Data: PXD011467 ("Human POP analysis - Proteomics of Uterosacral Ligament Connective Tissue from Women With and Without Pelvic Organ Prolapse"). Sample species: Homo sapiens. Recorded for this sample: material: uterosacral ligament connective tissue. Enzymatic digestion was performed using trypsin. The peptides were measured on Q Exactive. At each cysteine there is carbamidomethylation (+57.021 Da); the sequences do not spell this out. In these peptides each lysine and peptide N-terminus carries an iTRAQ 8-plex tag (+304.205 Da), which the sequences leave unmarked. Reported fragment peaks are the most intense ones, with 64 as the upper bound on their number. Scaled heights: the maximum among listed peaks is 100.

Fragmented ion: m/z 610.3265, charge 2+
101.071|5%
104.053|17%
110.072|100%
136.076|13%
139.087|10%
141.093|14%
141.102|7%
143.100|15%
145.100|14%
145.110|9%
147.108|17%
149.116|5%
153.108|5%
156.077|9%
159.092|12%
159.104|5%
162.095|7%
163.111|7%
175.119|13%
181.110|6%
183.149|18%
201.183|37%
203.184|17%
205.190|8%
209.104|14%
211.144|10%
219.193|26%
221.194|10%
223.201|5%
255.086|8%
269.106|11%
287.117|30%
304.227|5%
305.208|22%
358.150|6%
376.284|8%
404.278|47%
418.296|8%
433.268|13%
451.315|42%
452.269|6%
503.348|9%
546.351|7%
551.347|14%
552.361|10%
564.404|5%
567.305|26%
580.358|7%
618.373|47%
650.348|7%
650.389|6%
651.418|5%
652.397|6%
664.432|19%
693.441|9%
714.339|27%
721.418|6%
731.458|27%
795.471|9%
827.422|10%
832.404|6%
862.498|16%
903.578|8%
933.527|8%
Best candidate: VVDLMAHM, confident
Chemical formula: C46[13C]7H90N13[15N]O14S2
Precursor error: -1.9 ppm
Cleavages seen: 6 of 7
Assignments:
| m/z | ion |
|---|---|
| 104.053 | imm M |
| 110.072 | imm H |
| 269.106 | y2-H2O |
| 287.117 | y2 |
| 305.208 | intact tag |
| 358.150 | y3 |
| 376.284 | a1 |
| 404.278 | b1 |
| 503.348 | b2 |
| 618.373 | b3 |
| 731.458 | b4 |
| 862.498 | b5 |
| 933.527 | b6 |